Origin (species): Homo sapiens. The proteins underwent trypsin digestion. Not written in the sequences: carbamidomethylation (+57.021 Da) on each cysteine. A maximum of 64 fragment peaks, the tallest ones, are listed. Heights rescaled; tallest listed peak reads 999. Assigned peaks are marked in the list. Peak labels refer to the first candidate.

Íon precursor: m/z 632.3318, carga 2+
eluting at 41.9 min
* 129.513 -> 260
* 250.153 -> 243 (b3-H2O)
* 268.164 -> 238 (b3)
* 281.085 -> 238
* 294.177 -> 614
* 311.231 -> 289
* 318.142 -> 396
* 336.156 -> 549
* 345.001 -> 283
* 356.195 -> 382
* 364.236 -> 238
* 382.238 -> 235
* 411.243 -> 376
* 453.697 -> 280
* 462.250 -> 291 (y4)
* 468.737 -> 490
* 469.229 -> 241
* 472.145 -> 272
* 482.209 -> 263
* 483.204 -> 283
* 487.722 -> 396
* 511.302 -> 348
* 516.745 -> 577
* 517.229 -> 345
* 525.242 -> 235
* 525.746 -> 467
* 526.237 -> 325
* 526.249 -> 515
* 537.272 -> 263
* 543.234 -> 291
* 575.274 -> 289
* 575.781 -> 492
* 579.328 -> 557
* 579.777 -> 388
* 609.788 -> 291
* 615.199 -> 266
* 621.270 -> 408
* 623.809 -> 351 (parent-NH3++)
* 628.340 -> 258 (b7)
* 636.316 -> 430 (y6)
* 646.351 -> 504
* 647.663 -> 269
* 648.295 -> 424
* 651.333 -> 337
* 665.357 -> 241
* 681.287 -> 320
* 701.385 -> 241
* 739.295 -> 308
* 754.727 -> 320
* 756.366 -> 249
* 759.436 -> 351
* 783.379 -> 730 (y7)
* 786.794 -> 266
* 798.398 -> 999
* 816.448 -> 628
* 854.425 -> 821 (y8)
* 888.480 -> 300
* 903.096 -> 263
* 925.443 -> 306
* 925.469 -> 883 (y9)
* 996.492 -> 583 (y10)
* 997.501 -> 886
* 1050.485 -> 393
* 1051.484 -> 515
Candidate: GPLAAAFSSSEVK 99%
Molecular formula: C56H90N14O19; Theoretical neutral mass: 1262.6507 Da; Mass error: -1.3 ppm; Share of listed intensity explained: 19%; Backbone bonds with an ion: 6 of 12; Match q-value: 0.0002; Stretches of unproven order: G1-L3, S10-K13